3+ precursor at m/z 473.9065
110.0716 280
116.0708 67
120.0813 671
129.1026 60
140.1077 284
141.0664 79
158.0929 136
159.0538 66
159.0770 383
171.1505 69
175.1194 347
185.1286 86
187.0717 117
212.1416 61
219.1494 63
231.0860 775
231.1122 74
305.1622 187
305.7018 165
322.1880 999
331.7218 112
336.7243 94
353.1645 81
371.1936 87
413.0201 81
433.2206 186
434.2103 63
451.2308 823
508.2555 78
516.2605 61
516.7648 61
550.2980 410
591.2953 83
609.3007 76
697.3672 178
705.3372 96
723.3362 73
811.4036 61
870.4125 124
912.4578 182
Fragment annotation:
* 175.1194 = y1 +R
* 322.1880 = y2 +F
* 451.2308 = y3 +E
* 550.2980 = y4 +V
* 697.3672 = y5 +F
* 811.4036 = y6 +N
* 912.4578 = y7 +T
* 187.0717 = b2 +DA
* 371.1936 = b3 +K(+56.03)
* 508.2555 = b4 +H
* 609.3007 = b5 +T
* 723.3362 = b6 +N
* 870.4125 = b7 +F
* 158.0929 = y1-NH3
* 305.1622 = y2-NH3
* 433.2206 = y3-H2O
* 516.2605 = y8-H2O²⁺
* 591.2953 = b5-H2O
* 705.3372 = b6-H2O
* 159.0770 = a2
* 110.0716 = immonium H
* 120.0813 = immonium F
* 516.7648 = y8-H2O²⁺ iso1
Sequence: DAK(+56.03)HTNFVEFR [probable, 90%]
Molecular formula: C64H94N18O19
Calculated monoisotopic mass: 1418.6943 Da
Precursor mass error: +2.4 ppm
Matched intensity: 71%
Cleavages seen: 9 of 10
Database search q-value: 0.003
Protein's organism: Homo sapiens
Order not fixed by the main ion series: D1-A2

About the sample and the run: The sample analysed here came from Homo sapiens. FFPE sections laser-microdissected; histones enriched, spiked with heavy super-SILAC histone standard, SDS-PAGE, propionylation, in-gel trypsin digestion, phenyl isocyanate derivatisation; nano-RP C18 50-min gradient on Q Exactive HF, DDA top10 HCD. Cleavage enzyme: trypsin. Run on Q Exactive HF.